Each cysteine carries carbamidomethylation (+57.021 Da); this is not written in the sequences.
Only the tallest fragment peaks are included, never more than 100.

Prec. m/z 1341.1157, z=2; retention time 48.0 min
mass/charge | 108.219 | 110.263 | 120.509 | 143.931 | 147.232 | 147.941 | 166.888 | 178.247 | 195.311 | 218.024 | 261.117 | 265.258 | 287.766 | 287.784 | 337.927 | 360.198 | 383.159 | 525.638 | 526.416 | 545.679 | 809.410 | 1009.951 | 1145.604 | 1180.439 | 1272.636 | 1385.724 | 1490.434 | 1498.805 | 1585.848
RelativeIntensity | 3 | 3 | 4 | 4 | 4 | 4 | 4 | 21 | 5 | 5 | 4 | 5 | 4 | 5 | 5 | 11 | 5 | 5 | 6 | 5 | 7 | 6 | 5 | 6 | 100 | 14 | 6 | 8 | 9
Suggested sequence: NESEM(ox)NDM(ox)LSLIPQASGMVLEGQR
P(correct): 0.60
Peak assignments:
m/z 1272.64: y12
m/z 1385.72: y13
m/z 360.20: y3
m/z 1585.85: y15
m/z 1498.81: y14

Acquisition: The sample material stems from Prevotella intermedia ATCC 25611 = DSM 20706. Prevotella intermedia was fractionated into membrane, soluble, detergent-extracted inner membrane and outer membrane vesicle samples to characterise its O-glycoproteome. Some membrane and vesicle samples were partially deglycosylated with trifluoromethanesulfonic acid. Proteins were separated by SDS-PAGE into 12 gel segments, digested and analysed by LC-MS/MS. Cells lysed and fractionated; SDS-PAGE into 12 gel segments, in-gel trypsin digestion; Dionex UHPLC with Orbitrap Fusion Lumos, FAIMS, HCD/CID/ETD/EThcD. Recorded for this sample: strain: ATCC 25611. The proteins were cleaved with trypsin. Instrument: Orbitrap Fusion Lumos.